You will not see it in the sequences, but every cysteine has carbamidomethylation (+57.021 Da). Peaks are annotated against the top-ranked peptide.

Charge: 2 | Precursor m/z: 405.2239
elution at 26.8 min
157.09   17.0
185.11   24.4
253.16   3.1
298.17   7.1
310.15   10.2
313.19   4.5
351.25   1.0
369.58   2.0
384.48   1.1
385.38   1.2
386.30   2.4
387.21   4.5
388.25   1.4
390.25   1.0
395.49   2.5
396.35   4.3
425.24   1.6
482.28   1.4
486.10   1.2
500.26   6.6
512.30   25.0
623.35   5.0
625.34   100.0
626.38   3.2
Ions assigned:
310.15  y(2)
425.24  y(3)
512.30  y(4)
625.34  y(5)
313.19  y(5) 2+
185.11  b(2)
298.17  b(3)
500.26  b(5)
482.28  b(5)-H2O
157.09  a(2)
396.35  p-H2O 2+
626.38  y(5) iso1
Proposed peptide: ALISDYK
Reliability: 0.99
Molecular formula: C37H60N8O12; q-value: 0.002; Protein's organism: Homo sapiens; Precursor neutral mass: 808.433 Da; Cleavage: one end was not made by the enzyme; Order not shown by the fragments: A1-L2, Y6-K7

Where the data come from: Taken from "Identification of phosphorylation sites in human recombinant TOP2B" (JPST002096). Sample from Homo sapiens. The sample: strain: HEK293 (protein source); material: recombinant deubiquitinated TOP2B protein, gel band; method: nano C18 LC-MS/MS, LTQ-Orbitrap Velos Pro, CID top-10. The digesting enzyme was trypsin. These are CID spectra. Fragment masses are of low resolution, good to about 0.5 m/z.